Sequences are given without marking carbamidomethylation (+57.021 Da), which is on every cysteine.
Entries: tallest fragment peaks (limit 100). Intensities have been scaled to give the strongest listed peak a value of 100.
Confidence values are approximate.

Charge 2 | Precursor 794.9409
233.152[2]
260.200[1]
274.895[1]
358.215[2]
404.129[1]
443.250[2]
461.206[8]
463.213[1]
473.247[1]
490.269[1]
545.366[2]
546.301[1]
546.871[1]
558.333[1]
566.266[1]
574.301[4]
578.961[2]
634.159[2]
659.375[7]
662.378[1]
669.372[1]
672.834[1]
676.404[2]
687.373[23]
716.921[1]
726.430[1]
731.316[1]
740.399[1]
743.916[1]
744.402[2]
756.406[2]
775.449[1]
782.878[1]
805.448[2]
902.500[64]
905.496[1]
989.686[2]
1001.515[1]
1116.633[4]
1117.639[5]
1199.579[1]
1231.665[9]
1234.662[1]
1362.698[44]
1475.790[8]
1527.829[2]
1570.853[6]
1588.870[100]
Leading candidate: ILMDK(hib)PEMSVVLK (90%)
Mods: hydroxyisobutyrylation on K5 | Calculated monoisotopic mass: 1587.8616 Da | Precursor mass error: +3.6 ppm | Backbone bonds with an ion: 9 of 12 | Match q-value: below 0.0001 | Protein: Puromycin-sensitive aminopeptidase (Npepps, Q11011) | Residues: 560-572 | Species: Mus musculus | Neutral mass: 1587.867 Da | Order taken from the database: S9-V11, L12-K13
Identified fragments: [(260.20, "y2"), (545.37, "y5"), (676.40, "y6"), (805.45, "y7"), (902.50, "y8"), (1116.63, "y9"), (1231.67, "y10"), (1362.70, "y11"), (1475.79, "y12"), (358.22, "b3"), (473.25, "b4"), (687.37, "b5"), (659.38, "y6-NH3"), (669.37, "b5-H2O"), (1588.87, "parent"), (461.21, "int. MDK(hib)"), (1117.64, "y9 iso1")]

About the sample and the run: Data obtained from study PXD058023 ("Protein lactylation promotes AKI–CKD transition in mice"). Source organism: Mus musculus. Experimental condition: material: kidney. Digestion enzyme: trypsin. Mass spectrometer used: timsTOF Pro. Fragment m/z values are singly charged equivalents where a charge could be assigned, and as recorded otherwise.